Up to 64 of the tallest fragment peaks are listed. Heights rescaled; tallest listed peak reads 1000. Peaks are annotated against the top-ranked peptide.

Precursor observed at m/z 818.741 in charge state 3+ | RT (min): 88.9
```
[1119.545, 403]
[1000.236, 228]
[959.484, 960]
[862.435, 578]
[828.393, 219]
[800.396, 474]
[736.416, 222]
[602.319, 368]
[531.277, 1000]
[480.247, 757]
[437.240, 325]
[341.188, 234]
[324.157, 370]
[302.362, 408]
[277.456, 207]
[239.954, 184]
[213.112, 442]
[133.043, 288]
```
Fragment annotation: immonium C(cam) = 133.043, PPE internal = 324.157, PPEL internal = 437.240, y9^2 = 480.247, y5 = 531.277, y6 = 602.319, b8 = 800.396, y8 = 862.435, y9 = 959.484
Possible peptides:
  LGPLQGSM(ox)PPELVC(cam)PPYAPGETK [60%]

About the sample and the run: Sample organism: Saccharomyces cerevisiae. Complexome profiling of yeast mitochondria: digitonin-solubilised mitochondrial protein assemblies were separated by blue native gel electrophoresis, the gel lane was cryo-sliced into 0.3 mm slices and each slice was analysed by quantitative LC-MS to build abundance-mass profiles for the mitochondrial proteome. The profiles were used to find assemblies and quality-control factors at the protein import gate. The sample: material: isolated mitochondria; extract: digitonin-solubilised protein complexes, blue native gel slice; fraction: gel slice 113. Digestion of the proteins employed trypsin. Data were collected on Orbitrap Exploris 480.